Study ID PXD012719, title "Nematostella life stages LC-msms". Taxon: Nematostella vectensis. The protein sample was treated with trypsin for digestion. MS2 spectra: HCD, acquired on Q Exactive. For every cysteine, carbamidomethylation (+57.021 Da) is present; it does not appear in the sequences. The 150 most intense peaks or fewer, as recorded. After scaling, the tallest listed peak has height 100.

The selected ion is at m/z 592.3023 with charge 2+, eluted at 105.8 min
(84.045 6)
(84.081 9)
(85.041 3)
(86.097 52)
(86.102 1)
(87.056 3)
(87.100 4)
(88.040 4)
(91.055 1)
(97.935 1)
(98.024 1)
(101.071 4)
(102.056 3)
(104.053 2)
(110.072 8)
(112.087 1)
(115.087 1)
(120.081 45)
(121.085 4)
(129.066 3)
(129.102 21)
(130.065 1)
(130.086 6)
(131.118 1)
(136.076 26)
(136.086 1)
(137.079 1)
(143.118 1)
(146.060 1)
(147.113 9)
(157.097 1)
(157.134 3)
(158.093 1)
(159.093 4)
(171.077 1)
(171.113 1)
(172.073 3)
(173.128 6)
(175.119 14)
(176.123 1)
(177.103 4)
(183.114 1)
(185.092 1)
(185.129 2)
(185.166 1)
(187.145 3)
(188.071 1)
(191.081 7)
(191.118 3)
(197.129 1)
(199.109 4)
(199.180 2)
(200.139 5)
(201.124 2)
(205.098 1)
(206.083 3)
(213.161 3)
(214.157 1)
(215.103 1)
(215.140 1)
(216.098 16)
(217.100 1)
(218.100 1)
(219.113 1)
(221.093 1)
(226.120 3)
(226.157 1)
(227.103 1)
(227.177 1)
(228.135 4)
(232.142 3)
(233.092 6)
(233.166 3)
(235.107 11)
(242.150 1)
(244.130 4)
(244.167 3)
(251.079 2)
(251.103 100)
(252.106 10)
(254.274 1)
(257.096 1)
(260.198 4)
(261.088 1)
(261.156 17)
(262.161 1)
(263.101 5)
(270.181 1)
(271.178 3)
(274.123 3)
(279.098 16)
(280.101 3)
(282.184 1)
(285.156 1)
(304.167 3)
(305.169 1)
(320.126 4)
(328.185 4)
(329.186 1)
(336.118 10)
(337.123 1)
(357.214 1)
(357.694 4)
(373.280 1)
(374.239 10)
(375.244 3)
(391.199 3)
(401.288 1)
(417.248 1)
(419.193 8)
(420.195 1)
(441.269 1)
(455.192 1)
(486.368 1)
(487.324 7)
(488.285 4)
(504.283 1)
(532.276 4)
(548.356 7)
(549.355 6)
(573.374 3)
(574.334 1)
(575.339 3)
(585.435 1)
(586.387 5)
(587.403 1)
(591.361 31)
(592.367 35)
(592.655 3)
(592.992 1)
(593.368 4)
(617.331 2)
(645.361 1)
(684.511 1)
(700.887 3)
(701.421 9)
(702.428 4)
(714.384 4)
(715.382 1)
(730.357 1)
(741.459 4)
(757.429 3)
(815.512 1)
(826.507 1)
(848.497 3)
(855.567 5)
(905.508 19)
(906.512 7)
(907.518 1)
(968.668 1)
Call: DYGFDVILNK
Confidence: firm, 99%
Other contenders: none
Modifications: none; Formula: C55H82N12O17; Mass error: -1.7 ppm; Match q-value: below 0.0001; From protein: Glutathione reductase (NEMVEDRAFT_v1g164144, A7RYC0)
Marked peaks:
  147.113 y1+
  261.156 y2+
  374.239 y3+
  487.324 y4+
  586.387 y5+
  701.421 y6+
  905.508 y8+
  279.098 b2+
  336.118 b3+
  129.102 y1-H2O+
  130.086 y1-NH3+
  244.130 y2-NH3+
  357.214 y3-NH3+
  261.088 b2-H2O+
  88.040 a1+
  251.103 a2+
  177.103 internal-GF-CO
  185.166 internal-VI-CO
  199.180 internal-IL-CO
  200.139 internal-LN-CO
  205.098 internal-GF
  213.161 internal-VI
  215.103 internal-DV
  221.093 internal-YG
  227.177 internal-IL
  228.135 internal-LN
  235.107 internal-FD-CO
  263.101 internal-FD
  320.126 internal-GFD
  328.185 internal-DVI
  419.193 internal-GFDV
  441.269 internal-DVIL
  84.081 K-NH3 immonium
  86.097 L/I immonium
  87.056 N immonium
  120.081 F immonium
  136.076 Y immonium
  87.100 L/I immonium iso1
  121.085 F immonium iso1
  137.079 Y immonium iso1
  252.106 a2+ iso1
  262.161 y2+ iso1
  280.101 b2+ iso1
  329.186 internal-DVI iso1
  337.123 b3+ iso1
  375.244 y3+ iso1
  420.195 internal-GFDV iso1
  702.428 y6+ iso1
  906.512 y8+ iso1
  907.518 y8+ iso2